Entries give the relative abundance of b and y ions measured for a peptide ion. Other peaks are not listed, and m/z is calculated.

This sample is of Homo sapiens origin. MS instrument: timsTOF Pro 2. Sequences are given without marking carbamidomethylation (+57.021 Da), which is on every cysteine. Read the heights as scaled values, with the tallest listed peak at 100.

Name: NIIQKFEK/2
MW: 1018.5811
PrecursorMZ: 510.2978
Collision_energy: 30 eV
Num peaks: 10
228.134 27 b2
341.218 19 b3
423.224 69 y3
469.277 18 b4
551.319 25 y4
679.377 46 y5
744.440 10 b6
792.461 100 y6
873.483 7 b7
905.545 3 y7

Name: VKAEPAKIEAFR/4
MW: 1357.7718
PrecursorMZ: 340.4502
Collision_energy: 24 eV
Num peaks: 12
228.171 50 b2
322.187 28 y2
393.224 70 y3
417.745 36 y7²⁺
466.272 66 y8²⁺
522.267 62 y4
566.311 20 y10²⁺
635.351 100 y5
724.435 7 b7
763.446 33 y6
834.483 28 y7
931.536 13 y8

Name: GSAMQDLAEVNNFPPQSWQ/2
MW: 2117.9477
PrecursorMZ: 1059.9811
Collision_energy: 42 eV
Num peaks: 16
333.156 97 y2
420.188 54 y3
475.197 50 b5
548.246 39 y4
645.299 38 y5
703.308 26 b7
742.352 100 y6
774.345 39 b8
889.420 41 y7
903.388 39 b9
1002.456 46 b10
1003.463 39 y8
1117.506 83 y9
1377.610 11 b13
1571.716 9 b15
1644.765 19 y14

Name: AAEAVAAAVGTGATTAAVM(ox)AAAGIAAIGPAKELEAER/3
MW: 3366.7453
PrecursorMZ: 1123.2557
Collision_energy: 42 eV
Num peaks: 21
343.161 23 b4
513.267 37 b6
584.304 48 b7
606.833 38 y11²⁺
655.341 51 b8
754.409 28 b9
762.923 91 y15²⁺
811.431 38 b10
912.479 44 b11
969.500 47 b12
1040.537 26 b13
1042.553 26 y9
1114.091 69 y23²⁺
1141.585 24 b14
1164.615 24 y24²⁺
1200.134 64 y25²⁺
1228.644 45 y26²⁺
1307.679 100 y28²⁺
1357.213 40 y29²⁺
1384.707 78 b17
1524.838 58 y15

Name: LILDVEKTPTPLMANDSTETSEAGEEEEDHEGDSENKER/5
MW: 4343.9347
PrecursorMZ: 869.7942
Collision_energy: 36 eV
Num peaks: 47
227.175 66 b2
304.162 17 y2
340.259 44 b3
406.250 44 b7²⁺
432.257 63 y3
455.286 52 b4
505.300 58 b9²⁺
546.299 39 y4
554.355 100 b5
555.824 75 b10²⁺
604.350 8 b11²⁺
660.892 56 b12²⁺
675.342 56 y5
683.397 32 b6
726.413 48 b13²⁺
761.931 61 b14²⁺
762.374 37 y6
787.322 38 y13²⁺
811.492 44 b7
818.953 60 b15²⁺
851.843 70 y14²⁺
876.466 44 b16²⁺
877.401 64 y7
912.540 49 b8
916.364 29 y15²⁺
919.982 70 b17²⁺
934.422 10 y8
944.875 78 y16²⁺
980.394 79 y17²⁺
1035.027 33 b19²⁺
1044.915 53 y18²⁺
1063.465 55 y9
1085.551 40 b20²⁺
1088.431 81 y19²⁺
1110.641 70 b10
1129.067 9 b21²⁺
1138.955 89 y20²⁺
1193.588 27 b22²⁺
1200.524 23 y10
1203.476 54 y21²⁺
1229.107 67 b23²⁺
1254.000 46 y22²⁺
1297.516 28 y23²⁺
1320.777 17 b12
1355.029 20 y24²⁺
1412.051 48 y25²⁺
1447.569 18 y26²⁺

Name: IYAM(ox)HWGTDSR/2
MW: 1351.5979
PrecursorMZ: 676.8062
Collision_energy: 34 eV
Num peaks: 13
262.151 29 y2
277.155 61 b2
348.192 53 b3
495.227 60 b4
535.247 89 y5
632.286 36 b5
721.326 100 y6
818.365 53 b6
858.385 76 y7
976.435 33 b8
1005.421 46 y8
1076.458 52 y9
1091.462 76 b9

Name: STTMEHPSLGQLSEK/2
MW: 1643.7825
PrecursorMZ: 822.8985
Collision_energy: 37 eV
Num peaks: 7
276.155 75 y2
476.271 39 y4
550.218 40 b5
687.277 100 b6
958.520 39 y9
984.445 34 b9
1169.526 13 b11

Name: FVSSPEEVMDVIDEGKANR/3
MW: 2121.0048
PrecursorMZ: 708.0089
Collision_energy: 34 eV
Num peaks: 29
247.144 17 b2
289.162 22 y2
334.176 14 b3
337.683 16 y6²⁺
360.199 6 y3
395.196 7 y7²⁺
451.738 15 y8²⁺
488.294 14 y4
545.315 24 y5
558.786 12 y10²⁺
624.306 22 y11²⁺
647.304 6 b6
673.840 12 y12²⁺
674.358 21 y6
738.362 23 y13²⁺
789.385 17 y7
802.883 15 y14²⁺
851.409 81 y15²⁺
875.415 9 b8
894.925 41 y16²⁺
902.469 7 y8
938.441 100 y17²⁺
987.975 18 y18²⁺
1001.537 16 y9
1006.455 8 b9
1116.564 12 y10
1247.605 19 y11
1346.673 10 y12
1475.716 8 y13